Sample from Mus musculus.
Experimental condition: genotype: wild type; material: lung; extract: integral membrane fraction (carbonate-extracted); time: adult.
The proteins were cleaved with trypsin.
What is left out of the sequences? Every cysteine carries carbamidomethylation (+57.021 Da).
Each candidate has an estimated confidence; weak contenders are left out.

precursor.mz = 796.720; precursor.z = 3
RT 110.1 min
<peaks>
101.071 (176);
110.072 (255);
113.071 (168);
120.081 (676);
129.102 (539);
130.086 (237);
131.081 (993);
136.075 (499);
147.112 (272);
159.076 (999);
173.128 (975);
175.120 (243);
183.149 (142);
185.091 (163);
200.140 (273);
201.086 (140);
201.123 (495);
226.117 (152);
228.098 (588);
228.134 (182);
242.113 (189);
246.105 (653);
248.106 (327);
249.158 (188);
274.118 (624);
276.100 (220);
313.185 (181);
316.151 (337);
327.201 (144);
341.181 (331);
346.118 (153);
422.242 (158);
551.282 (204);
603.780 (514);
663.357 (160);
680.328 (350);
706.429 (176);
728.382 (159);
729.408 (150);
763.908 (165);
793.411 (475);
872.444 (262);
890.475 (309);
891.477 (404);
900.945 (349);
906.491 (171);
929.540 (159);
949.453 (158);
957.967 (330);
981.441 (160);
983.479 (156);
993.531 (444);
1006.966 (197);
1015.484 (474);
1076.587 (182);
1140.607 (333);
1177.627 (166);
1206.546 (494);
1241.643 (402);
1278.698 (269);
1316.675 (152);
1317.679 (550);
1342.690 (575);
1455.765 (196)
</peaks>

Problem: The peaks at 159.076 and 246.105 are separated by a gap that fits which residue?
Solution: The spacing of 87.029 matches serine (S), whose residue mass is 87.032.

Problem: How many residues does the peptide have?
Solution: It has 22 residues.

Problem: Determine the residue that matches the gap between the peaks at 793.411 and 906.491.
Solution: gap=113.080; residue=leucine or isoleucine (L/I); residue mass=113.084

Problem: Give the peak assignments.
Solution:
  120.081 imm F
  129.102 y(1)-H2O
  130.086 y(1)-NH3
  131.081 a(2)
  147.112 y(1)
  159.076 b(2)
  173.128 internal-SL-CO
  201.123 internal-SL
  228.098 b(3)-H2O
  246.105 b(3)
  316.151 internal-SLD
  341.181 b(4)-H2O
  346.118 internal-GGCA
  422.242 y(3)
  551.282 y(4)
  680.328 y(5)
  728.382 y(12)++
  729.408 y(6)-CH4SO
  763.908 y(13)++
  793.411 y(6)
  872.444 y(15)++
  900.945 y(16)++
  906.491 y(7)
  949.453 y(17)-NH3++
  957.967 y(17)++
  983.479 y(18)-CH4SO++
  993.531 y(8)
  1006.966 y(18)-NH3++
  1015.484 y(18)++
  1140.607 y(9)
  1241.643 y(10)
  1278.698 y(11)-CH4SO
  1342.690 y(11)
  1455.765 y(12)

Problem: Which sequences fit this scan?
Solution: SASLDNGGCALTTFSILEEM(ox)KK (confidence 0.99)

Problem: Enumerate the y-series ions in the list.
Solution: y1, y3, y4, y5, y6, y7, y8, y9, y10, y11, y12, y13, y15, y16, y17 and y18.

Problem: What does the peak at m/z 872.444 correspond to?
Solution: Ion y(15)++ is the peak at m/z 872.444: the last 15 residues (GCALTTFSILEEMKK), charge 2+.